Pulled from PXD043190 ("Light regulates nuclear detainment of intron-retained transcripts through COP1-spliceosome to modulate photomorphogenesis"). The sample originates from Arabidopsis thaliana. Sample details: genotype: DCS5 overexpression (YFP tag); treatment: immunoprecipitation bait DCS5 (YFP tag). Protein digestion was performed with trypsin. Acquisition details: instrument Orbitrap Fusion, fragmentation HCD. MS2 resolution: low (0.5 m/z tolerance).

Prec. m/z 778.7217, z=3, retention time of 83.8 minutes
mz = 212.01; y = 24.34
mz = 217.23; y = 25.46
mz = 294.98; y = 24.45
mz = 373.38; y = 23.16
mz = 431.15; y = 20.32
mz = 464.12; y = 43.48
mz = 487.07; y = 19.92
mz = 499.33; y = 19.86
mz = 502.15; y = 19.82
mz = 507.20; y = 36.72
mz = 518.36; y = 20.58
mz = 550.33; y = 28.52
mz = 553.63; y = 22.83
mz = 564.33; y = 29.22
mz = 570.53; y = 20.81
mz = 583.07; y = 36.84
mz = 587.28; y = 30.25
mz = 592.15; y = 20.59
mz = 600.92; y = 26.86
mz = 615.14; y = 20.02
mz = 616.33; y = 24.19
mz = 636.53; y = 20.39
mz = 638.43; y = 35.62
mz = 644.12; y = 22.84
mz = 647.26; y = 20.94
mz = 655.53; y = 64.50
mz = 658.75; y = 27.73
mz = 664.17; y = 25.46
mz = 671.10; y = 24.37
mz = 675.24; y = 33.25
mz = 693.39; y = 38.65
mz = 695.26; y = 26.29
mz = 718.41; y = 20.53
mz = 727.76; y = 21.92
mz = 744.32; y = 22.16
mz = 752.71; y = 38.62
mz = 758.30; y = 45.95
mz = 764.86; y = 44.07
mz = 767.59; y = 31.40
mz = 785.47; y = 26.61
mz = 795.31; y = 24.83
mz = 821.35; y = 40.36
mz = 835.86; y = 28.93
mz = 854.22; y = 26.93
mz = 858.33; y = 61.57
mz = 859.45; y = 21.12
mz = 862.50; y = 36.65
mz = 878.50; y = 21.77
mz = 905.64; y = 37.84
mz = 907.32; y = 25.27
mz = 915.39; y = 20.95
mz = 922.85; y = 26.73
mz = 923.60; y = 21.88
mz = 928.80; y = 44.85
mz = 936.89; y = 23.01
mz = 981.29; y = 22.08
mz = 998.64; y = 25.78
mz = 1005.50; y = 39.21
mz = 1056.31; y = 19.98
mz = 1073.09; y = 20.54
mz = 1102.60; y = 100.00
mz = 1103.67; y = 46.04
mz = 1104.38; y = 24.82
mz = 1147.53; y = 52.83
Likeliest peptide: ENSASEGPVFDVPFELVELQK
Confidence in the match: fairly confident
Other candidates: none
Formula: C105H160N24O36; Precursor error: +0.2 ppm; Bonds covered: 7 of 20; Precursor neutral mass: 2333.143 Da; Termini: one end was not made by the enzyme; Stretches of unproven order: E1-S5, E6-G7, P8-F10, D11-V12, E15-L16, V17-K21
Ion assignments: y4-H2O at 499.33, y5 at 616.33, a7 at 647.26, y11++ at 658.75, b7 at 675.24, a8 at 744.32, b9-NH3 at 854.22, y7 at 858.33, y7 isotope at 859.45, y16++ at 923.60, y8 at 1005.50, y9 at 1102.60, y9 isotope at 1103.67